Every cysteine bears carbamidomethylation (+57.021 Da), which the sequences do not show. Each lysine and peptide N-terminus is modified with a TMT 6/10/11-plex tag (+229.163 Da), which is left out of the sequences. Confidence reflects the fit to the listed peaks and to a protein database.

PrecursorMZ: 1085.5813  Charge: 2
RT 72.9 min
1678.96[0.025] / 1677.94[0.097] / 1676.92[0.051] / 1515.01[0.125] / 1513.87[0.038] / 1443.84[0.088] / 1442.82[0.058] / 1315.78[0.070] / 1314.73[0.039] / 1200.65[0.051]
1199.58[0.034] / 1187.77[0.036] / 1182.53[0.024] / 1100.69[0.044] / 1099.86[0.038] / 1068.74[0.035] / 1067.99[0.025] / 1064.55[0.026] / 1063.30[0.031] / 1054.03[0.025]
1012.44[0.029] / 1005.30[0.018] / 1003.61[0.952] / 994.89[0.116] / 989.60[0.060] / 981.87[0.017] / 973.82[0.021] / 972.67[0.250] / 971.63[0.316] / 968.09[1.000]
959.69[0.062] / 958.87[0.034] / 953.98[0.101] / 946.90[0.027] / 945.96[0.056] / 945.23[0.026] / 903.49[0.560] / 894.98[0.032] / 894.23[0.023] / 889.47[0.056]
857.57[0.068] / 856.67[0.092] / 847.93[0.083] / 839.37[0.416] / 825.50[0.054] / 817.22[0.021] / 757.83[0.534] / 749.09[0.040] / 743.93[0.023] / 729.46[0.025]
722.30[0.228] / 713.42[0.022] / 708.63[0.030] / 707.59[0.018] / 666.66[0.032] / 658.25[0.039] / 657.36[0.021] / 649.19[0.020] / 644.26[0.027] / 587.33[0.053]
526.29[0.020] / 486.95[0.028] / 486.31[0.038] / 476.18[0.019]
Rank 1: KGIVDQSQQAYQEAF
Conf.: very strong, 99%
Calculated mass: 2169.1472 Da | Precursor error: +0.4 ppm | Matched intensity: 36% | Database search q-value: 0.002 | Protein match: 14-3-3 protein zeta/delta (YWHAZ, P63104) | Location: 139-153 | Protein's organism: Homo sapiens | Precursor neutral mass: 2169.148 Da | Cleavage: one end was not made by the enzyme | Order not shown by the fragments: I3-V4, S7-Q8, E13-F15
Peaks accounted for: {"y5": 657.36, "y10": 1199.58, "b1": 587.33, "b2": 644.26, "b4": 856.67, "b5": 971.63, "b6": 1099.86, "b8": 1314.73, "b9": 1442.82, "b9^2+": 722.30, "b10": 1513.87, "b11": 1676.92, "b12^2+": 903.49, "y4-18": 476.18, "y10-17": 1182.53, "a3": 729.46, "b3 or b10^2+": 757.83, "b5 isotope": 972.67}

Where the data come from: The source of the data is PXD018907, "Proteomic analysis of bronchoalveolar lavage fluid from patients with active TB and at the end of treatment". The sample under study is from Homo sapiens. Digestion was done with trypsin. Spectra were recorded on Orbitrap Fusion Lumos using CID fragmentation. Fragment m/z values are accurate only to about 0.5.